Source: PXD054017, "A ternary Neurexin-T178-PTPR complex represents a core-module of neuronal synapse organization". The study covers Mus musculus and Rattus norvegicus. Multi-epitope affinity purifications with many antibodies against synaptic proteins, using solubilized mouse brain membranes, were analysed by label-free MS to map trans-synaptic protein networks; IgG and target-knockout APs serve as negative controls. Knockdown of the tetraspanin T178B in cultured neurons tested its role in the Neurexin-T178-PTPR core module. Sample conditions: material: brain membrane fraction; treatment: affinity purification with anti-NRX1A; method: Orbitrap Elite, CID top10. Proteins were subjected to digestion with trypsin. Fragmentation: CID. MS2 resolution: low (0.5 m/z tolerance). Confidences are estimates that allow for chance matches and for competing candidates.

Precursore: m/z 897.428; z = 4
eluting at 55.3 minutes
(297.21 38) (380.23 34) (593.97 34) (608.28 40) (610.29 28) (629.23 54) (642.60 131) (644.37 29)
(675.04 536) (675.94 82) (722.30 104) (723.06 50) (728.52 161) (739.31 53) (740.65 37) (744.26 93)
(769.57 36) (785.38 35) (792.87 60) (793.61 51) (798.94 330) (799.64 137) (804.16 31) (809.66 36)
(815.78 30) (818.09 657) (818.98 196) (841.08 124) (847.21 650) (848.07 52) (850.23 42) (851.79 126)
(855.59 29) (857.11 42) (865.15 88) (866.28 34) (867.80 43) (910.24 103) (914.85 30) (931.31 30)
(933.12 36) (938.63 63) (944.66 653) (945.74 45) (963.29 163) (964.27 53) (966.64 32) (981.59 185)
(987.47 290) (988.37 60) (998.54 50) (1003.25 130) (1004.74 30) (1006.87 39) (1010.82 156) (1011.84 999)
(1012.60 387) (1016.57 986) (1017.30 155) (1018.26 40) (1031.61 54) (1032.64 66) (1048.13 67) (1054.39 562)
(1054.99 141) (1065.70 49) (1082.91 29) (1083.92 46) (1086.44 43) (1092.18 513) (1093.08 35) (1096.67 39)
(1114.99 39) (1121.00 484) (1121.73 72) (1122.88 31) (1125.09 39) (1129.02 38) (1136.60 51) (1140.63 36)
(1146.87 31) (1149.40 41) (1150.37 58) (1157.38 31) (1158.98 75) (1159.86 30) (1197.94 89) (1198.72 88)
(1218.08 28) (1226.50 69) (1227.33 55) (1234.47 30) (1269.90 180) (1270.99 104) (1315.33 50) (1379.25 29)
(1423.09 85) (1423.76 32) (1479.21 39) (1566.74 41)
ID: LNSLLSEYESGPDC[Carbamidomethyl]PPQNVHYRPINVNSSDGK, probability 99%
Modifications: carbamidomethylation on C14; Formula: C153H236N44O54S; Matched intensity: 50%; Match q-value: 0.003; Protein match: Pleckstrin homology domain containing, family A member 5 (Plekha5, E9Q6H8); Species: Mus musculus
Annotated peaks:
y18 2+ 1011.84
y27 3+ 1016.57
y22 3+ 818.09
b17 2+ 944.66
y23 3+ or b22-H2O 3+ 847.21
y18 3+ 675.04
y30 3+ 1121.00
y21 3+ 798.94
y26 3+ 987.47
y23 2+ 1269.90
y17 2+ 963.29
y17 3+ 642.60
y13 2+ 744.26
y21 2+ 1197.94
b10 1136.60
b3-H2O 297.21